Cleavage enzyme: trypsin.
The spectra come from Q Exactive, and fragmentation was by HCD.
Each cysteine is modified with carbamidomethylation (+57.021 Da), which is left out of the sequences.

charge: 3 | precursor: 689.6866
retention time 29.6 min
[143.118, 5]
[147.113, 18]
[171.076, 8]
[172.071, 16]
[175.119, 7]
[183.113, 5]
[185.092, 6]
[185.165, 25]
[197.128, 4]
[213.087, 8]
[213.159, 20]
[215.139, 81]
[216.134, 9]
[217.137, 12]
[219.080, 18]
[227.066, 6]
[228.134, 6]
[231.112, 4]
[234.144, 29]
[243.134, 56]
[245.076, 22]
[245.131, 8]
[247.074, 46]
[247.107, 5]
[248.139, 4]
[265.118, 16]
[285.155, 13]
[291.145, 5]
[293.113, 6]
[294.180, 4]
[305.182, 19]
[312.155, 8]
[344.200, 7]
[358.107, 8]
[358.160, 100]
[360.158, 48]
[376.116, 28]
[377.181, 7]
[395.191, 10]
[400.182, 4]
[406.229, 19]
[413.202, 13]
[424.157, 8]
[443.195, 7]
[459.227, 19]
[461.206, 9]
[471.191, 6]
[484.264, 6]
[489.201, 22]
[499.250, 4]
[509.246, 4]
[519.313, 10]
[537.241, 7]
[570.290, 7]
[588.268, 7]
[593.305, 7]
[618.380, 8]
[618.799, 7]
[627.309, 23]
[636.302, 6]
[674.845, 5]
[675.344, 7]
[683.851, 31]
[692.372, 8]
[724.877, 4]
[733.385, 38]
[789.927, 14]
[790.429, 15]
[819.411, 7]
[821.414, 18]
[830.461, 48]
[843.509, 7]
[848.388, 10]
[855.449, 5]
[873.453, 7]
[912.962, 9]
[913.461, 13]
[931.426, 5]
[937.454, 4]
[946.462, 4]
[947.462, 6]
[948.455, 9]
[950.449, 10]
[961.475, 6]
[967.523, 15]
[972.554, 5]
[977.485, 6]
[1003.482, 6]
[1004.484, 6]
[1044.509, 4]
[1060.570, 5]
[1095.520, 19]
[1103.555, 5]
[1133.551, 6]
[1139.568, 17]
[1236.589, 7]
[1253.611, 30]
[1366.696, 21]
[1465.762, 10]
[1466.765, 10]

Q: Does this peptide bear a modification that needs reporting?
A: No modification to report.

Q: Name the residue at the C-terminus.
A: Lysine, written K.

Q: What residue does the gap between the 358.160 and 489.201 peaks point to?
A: A difference of 131.041 is observed; it matches methionine (M), residue mass 131.040.

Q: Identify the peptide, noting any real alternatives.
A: IEDMIVINGDHPDVLTASK
P(correct): 0.99

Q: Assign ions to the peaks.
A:
ion	m/z
y1	147.11
y2	234.14
y3	305.18
y4	406.23
y5	519.31
y6	618.38
y8	830.46
y9	967.52
y9++	484.26
y11	1139.57
y11++	570.29
y12	1253.61
y12++	627.31
y13	1366.70
y13++	683.85
y14	1465.76
y14++	733.39
y15++	789.93
y16++	855.45
y17++	912.96
y18++	977.49
b2	243.13
b3	358.16
b4	489.20
y2-H2O	216.13
y12-NH3	1236.59
y12-NH3++	618.80
y13-H2O++	674.85
y13-NH3++	675.34
y14-NH3++	724.88
b4-H2O	471.19
a2	215.14
a4	461.21
internal NG	172.07
internal PD-CO	185.09
internal IV-CO	185.17
internal PD	213.09
internal IV	213.16
internal MI-CO	217.14
internal DM-CO	219.08
internal ED-H2O	227.07
internal IN	228.13
internal ED	245.08
internal MI	245.13
internal DM	247.07
internal ING	285.16
internal PDV	312.16
internal MIV	344.20
internal EDM-H2O	358.11
internal DMI	360.16
internal EDM	376.12
internal INGD	400.18
internal NGDH	424.16
internal DMIV	459.23
y15++ M+1	790.43
y17++ M+1	913.46
y14 M+1	1466.77

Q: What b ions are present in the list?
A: b2, b3 and b4.

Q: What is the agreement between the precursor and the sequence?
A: A theoretical m/z of 689.6857 puts the error at +1.2 ppm.

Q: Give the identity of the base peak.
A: m/z 358.160 is assigned as b3, that is, the first 3 residues (IED), charge 1+.

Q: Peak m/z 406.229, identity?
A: You are looking at y4 at m/z 406.229, which corresponds to the last 4 residues (TASK), charge 1+.